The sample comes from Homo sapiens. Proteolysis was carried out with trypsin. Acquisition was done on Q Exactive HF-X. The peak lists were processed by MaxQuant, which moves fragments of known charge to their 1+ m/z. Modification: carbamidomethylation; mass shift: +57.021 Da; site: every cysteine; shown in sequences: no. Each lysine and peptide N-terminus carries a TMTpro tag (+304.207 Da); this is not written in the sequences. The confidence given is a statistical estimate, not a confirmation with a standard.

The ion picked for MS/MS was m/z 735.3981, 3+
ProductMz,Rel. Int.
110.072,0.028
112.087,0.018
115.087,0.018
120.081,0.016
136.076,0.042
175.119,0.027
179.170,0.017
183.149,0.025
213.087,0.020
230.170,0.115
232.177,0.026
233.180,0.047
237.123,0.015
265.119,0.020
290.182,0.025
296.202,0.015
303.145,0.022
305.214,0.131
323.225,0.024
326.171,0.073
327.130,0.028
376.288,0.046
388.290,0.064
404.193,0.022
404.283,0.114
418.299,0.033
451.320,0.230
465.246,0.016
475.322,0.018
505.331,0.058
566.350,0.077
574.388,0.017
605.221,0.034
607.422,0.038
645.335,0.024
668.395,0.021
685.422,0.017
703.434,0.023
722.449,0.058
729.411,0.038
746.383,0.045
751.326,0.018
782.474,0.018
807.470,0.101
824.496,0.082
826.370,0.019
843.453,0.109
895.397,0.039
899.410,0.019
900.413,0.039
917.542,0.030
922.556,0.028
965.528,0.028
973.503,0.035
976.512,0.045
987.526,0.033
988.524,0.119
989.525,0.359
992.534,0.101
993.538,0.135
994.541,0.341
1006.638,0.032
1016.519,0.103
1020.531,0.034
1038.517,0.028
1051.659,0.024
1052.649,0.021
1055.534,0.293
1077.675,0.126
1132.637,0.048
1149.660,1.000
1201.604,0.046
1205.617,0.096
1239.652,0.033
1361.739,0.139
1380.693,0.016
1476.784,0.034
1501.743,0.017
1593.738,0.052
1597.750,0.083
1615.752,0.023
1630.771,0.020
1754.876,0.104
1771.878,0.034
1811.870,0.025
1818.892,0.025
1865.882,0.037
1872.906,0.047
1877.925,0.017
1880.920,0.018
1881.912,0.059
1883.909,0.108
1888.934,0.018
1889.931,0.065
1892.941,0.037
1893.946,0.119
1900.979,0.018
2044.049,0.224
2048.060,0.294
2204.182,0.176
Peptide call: VTYRPLDPDNYDK - firm, 99%
Error: -2.1 ppm | Matched intensity: 40% | Bonds covered: 9 of 12 | Organism: Homo sapiens | Observed mass: 2203.172 Da
Peak assignments:
m/z 451.320: y1
m/z 566.350: y2
m/z 729.411: y3
m/z 843.453: y4
m/z 1055.534: y6
m/z 1380.693: y9
m/z 404.283: b1
m/z 505.331: b2
m/z 668.395: b3
m/z 824.496: b4
m/z 1149.660: b7
m/z 1361.739: b9
m/z 807.470: b4-NH3
m/z 1132.637: b7-NH3
m/z 376.288: a1
m/z 2204.182: p
m/z 326.171: internal-PLD
m/z 327.130: internal-PDN
m/z 605.221: internal-PDNYD
m/z 112.087: imm. R-NH3
m/z 136.076: imm. Y
m/z 305.214: cleaved tag